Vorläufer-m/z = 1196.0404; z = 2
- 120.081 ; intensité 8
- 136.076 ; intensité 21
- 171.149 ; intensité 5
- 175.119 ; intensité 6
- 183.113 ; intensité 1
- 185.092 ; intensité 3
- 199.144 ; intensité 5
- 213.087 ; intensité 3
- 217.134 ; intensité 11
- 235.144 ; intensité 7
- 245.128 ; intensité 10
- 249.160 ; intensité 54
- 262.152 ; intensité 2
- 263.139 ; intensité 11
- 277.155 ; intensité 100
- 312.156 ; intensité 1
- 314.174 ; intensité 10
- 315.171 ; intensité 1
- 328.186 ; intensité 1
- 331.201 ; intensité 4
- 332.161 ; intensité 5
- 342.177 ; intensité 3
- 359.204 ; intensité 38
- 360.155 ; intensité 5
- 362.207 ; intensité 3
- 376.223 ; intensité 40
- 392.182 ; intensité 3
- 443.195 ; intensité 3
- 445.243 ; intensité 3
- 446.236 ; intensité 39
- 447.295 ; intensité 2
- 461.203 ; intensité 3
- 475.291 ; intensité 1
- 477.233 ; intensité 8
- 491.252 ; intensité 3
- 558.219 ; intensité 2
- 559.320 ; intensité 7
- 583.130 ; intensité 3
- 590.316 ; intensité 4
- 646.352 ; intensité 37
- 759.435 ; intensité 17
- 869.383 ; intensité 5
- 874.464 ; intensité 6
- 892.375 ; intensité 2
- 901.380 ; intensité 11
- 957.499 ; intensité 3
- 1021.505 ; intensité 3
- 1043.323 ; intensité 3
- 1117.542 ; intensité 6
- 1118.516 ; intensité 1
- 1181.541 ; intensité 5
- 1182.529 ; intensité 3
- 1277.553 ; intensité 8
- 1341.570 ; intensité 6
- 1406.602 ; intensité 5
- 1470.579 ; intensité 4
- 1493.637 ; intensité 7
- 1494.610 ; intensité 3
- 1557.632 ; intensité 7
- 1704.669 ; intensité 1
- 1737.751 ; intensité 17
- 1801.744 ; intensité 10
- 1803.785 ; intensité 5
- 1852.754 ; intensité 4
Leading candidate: IYVVDPFSEC(cam)C(cam)M(ox)DISLSPSR 99%
Modifications: carbamidomethylation on C10, carbamidomethylation on C11 and oxidation on M12 | Formula: C102H159N25O35S3 | Error: +2.9 ppm | Share of listed intensity explained: 89% | Backbone bonds with an ion: 15 of 19 | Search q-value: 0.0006 | Residues whose order the peaks leave open: I1-Y2, P6-F7, S8-E9
Peaks accounted for:
- 120.081 ; intensité 8 <immonium F>
- 136.076 ; intensité 21 <immonium Y>
- 171.149 ; intensité 5 <int(VV-CO)>
- 175.119 ; intensité 6 <y1>
- 183.113 ; intensité 1 <n/a>
- 185.092 ; intensité 3 <int(SP)>
- 199.144 ; intensité 5 <int(VV)>
- 213.087 ; intensité 3 <int(DP)>
- 217.134 ; intensité 11 <int(PF-CO)>
- 235.144 ; intensité 7 <int(YV-CO)>
- 245.128 ; intensité 10 <int(PF)>
- 249.160 ; intensité 54 <a2>
- 262.152 ; intensité 2 <y2>
- 263.139 ; intensité 11 <int(YV)>
- 277.155 ; intensité 100 <b2>
- 312.156 ; intensité 1 <int(VDP)>
- 314.174 ; intensité 10 <n/a>
- 315.171 ; intensité 1 <n/a>
- 328.186 ; intensité 1 <n/a>
- 331.201 ; intensité 4 <n/a>
- 332.161 ; intensité 5 <int(PFS)>
- 342.177 ; intensité 3 <y3-NH3>
- 359.204 ; intensité 38 <y3>
- 360.155 ; intensité 5 <int(DPF)>
- 362.207 ; intensité 3 <int(YVV)>
- 376.223 ; intensité 40 <b3>
- 392.182 ; intensité 3 <n/a>
- 443.195 ; intensité 3 <n/a>
- 445.243 ; intensité 3 <n/a>
- 446.236 ; intensité 39 <y4>
- 447.295 ; intensité 2 <a4>
- 461.203 ; intensité 3 <int(PFSE)>
- 475.291 ; intensité 1 <b4>
- 477.233 ; intensité 8 <int(YVVD)>
- 491.252 ; intensité 3 <n/a>
- 558.219 ; intensité 2 <n/a>
- 559.320 ; intensité 7 <y5>
- 583.130 ; intensité 3 <int(C(cam)C(cam)M(ox)D)>
- 590.316 ; intensité 4 <b5>
- 646.352 ; intensité 37 <y6>
- 759.435 ; intensité 17 <y7>
- 869.383 ; intensité 5 <y15-CH4SO(2+)>
- 874.464 ; intensité 6 <y8>
- 892.375 ; intensité 2 <y15-H2O(2+)>
- 901.380 ; intensité 11 <y15(2+)>
- 957.499 ; intensité 3 <y9-CH4SO>
- 1021.505 ; intensité 3 <y9>
- 1043.323 ; intensité 3 <n/a>
- 1117.542 ; intensité 6 <n/a>
- 1118.516 ; intensité 1 <n/a>
- 1181.541 ; intensité 5 <n/a>
- 1182.529 ; intensité 3 <n/a>
- 1277.553 ; intensité 8 <y11-CH4SO>
- 1341.570 ; intensité 6 <y11>
- 1406.602 ; intensité 5 <y12-CH4SO>
- 1470.579 ; intensité 4 <n/a>
- 1493.637 ; intensité 7 <y13-CH4SO>
- 1494.610 ; intensité 3 <n/a>
- 1557.632 ; intensité 7 <y13>
- 1704.669 ; intensité 1 <n/a>
- 1737.751 ; intensité 17 <y15-CH4SO>
- 1801.744 ; intensité 10 <y15>
- 1803.785 ; intensité 5 <n/a>
- 1852.754 ; intensité 4 <n/a>

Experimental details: This one is from Homo sapiens. Conditions of this sample: treatment: Flag-p85α plasmid transfection; extract: anti-Flag immunoprecipitation, SDS-PAGE in-gel digest. Digested with trypsin. Note that the data were acquired on Q Exactive with HCD fragmentation.